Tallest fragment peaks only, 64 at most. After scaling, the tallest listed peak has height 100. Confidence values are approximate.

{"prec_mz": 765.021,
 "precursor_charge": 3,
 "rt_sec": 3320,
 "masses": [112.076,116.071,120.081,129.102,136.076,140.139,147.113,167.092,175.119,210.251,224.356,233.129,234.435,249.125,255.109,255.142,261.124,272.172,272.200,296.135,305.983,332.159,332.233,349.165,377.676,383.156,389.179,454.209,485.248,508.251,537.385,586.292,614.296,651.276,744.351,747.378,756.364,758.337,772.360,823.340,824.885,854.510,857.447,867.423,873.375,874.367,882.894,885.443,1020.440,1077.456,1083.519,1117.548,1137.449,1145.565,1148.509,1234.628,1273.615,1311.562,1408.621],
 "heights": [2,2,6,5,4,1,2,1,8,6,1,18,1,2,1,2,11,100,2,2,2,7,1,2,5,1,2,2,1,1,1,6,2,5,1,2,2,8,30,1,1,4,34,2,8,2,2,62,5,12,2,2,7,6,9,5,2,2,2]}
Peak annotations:
imm(F)	120.081
imm(Y)	136.076
y1	175.119
internal PY-CO	233.129
y2-NH3	255.142
internal PY	261.124
y2	272.172
internal PYA	332.159
b6-H2O++	349.165
b7-H2O++	377.676
b4	485.248
y5	586.292
b5	614.296
internal PYAGFD	651.276
y7	758.337
b7	772.360
a8	857.447
b8-H2O	867.423
y8	873.375
b8	885.443
y9	1020.440
y10	1077.456
b10	1145.565
y11	1148.509
b12	1273.615
y12	1311.562
y13	1408.621
Peptide: (+57.02)-RAAEETGLPYAGFDGDQADPR
Confidence in the match: 0.65
Other candidates: RAAE(+57.02)ETGLPYAGFDGDQADPR, 0.05; another sequence or form, 0.30
Positional isomers that this scan does not fully resolve.
Observed mass: 2292.041 Da

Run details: Organism: Clostridioides difficile 630. Proteins were cut into peptides with trypsin. Acquired on Q Exactive HF with HCD.